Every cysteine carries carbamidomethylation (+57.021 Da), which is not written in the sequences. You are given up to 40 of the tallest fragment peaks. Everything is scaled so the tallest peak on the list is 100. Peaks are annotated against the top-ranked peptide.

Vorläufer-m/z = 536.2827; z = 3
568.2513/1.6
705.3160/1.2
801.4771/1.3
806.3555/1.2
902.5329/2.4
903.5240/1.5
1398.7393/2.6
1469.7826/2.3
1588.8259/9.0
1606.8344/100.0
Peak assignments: 801.4771 (y6) | 902.5329 (y7) | 1398.7393 (y11) | 1469.7826 (y12) | 568.2513 (b5) | 705.3160 (b6) | 806.3555 (b7) | 1606.8344 (parent)
First choice: HAEMVHTGLK[hydroxyisobutyryl]LER
ID confidence: 0.35
Runners-up: another sequence or form - 0.65

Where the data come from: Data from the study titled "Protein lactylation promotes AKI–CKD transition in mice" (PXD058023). Taxon: Mus musculus. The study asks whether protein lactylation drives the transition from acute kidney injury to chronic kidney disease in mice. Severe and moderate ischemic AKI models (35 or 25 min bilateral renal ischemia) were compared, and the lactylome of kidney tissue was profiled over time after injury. Conditions of this sample: material: kidney. Protease: trypsin. The mass spectrometer was timsTOF Pro. Processing: isotope clusters collapsed and converted to charge 1; other peaks left as measured.